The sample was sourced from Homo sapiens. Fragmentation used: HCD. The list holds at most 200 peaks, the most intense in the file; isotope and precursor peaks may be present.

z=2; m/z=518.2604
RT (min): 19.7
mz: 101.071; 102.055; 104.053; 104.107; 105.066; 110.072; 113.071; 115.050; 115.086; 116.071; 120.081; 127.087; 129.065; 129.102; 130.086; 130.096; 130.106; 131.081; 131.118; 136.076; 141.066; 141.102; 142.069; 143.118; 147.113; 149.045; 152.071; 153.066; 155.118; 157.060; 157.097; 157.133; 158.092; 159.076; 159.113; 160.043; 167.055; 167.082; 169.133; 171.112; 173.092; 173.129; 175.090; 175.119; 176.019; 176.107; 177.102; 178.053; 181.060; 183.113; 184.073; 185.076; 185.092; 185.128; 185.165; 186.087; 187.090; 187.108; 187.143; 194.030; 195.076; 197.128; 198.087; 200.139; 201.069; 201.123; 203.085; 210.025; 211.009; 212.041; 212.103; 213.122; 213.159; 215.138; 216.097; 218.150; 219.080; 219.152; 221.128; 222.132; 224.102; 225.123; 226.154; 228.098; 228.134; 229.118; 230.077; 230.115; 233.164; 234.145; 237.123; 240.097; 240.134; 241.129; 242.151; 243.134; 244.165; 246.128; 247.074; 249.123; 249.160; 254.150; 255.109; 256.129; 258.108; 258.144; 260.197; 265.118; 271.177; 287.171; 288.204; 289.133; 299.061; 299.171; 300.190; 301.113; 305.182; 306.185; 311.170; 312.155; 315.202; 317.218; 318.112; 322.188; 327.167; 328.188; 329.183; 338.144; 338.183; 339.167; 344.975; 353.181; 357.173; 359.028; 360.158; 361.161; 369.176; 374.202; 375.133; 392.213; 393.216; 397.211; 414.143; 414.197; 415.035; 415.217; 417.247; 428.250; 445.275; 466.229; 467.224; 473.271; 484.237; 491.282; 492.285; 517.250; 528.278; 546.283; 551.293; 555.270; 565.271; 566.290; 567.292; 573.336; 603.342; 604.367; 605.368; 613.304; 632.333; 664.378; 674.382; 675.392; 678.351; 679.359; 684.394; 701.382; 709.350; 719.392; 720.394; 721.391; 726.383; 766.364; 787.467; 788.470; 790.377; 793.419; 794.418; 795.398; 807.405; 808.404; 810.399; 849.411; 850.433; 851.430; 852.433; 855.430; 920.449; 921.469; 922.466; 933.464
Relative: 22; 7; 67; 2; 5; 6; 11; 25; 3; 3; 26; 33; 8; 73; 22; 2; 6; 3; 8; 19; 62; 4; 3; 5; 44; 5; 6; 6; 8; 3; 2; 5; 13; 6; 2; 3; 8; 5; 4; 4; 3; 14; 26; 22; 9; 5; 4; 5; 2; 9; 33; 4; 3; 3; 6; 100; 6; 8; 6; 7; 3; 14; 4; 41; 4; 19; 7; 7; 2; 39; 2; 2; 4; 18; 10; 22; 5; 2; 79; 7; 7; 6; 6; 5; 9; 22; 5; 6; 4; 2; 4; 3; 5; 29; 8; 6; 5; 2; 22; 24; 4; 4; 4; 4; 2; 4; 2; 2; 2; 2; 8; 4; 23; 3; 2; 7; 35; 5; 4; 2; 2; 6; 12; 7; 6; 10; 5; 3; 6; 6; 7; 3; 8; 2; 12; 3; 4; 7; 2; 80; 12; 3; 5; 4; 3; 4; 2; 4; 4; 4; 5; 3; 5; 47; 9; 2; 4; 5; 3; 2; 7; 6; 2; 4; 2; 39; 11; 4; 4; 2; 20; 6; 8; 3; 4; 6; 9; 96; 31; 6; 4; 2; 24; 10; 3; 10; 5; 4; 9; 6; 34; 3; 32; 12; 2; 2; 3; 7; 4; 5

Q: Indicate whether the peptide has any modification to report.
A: None.

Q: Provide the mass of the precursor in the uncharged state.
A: 1034.506 Da. Working: subtract the proton mass 1.00728 from the m/z, then multiply by 2.

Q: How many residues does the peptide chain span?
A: It has 11 residues.

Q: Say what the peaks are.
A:
* 147.113 = y1 +K
* 218.150 = y2 +A
* 305.182 = y3 +S
* 392.213 = y4 +S
* 491.282 = y5 +V
* 604.367 = y6 +L
* 719.392 = y7 +D
* 850.433 = y8 +M
* 921.469 = y9 +A
* 115.050 = b2 +GG
* 186.087 = b3 +A
* 129.102 = y1-H2O
* 130.086 = y1-NH3
* 200.139 = y2-H2O
* 201.123 = y2-NH3
* 287.171 = y3-H2O
* 374.202 = y4-H2O
* 473.271 = y5-H2O
* 701.382 = y7-H2O
* 414.143 = b5-H2O
* 158.092 = a3
* 300.190 = internal LVS
* 318.112 = internal AMD
* 328.188 = internal DLV
* 360.158 = internal MDL
* 375.133 = internal GAMD
* 415.217 = internal DLVS
* 104.053 = imm. M
* 130.106 = y1-H2O isotope
* 187.090 = b3 isotope
* 219.152 = y2 isotope
* 306.185 = y3 isotope
* 361.161 = internal MDL isotope
* 393.216 = y4 isotope
* 492.285 = y5 isotope
* 605.368 = y6 isotope
* 720.394 = y7 isotope
* 721.391 = y7 2nd isotope
* 851.430 = y8 isotope
* 852.433 = y8 2nd isotope
* 922.466 = y9 isotope

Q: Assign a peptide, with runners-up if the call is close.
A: GGAMDLVSSAK (confident, 99%)

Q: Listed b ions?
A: b2 and b3.

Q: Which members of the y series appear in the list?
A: y1, y2, y3, y4, y5, y6, y7, y8 and y9.

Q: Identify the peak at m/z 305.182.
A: m/z 305.182 is due to y3, that is, the last 3 residues (SAK), charge 1+.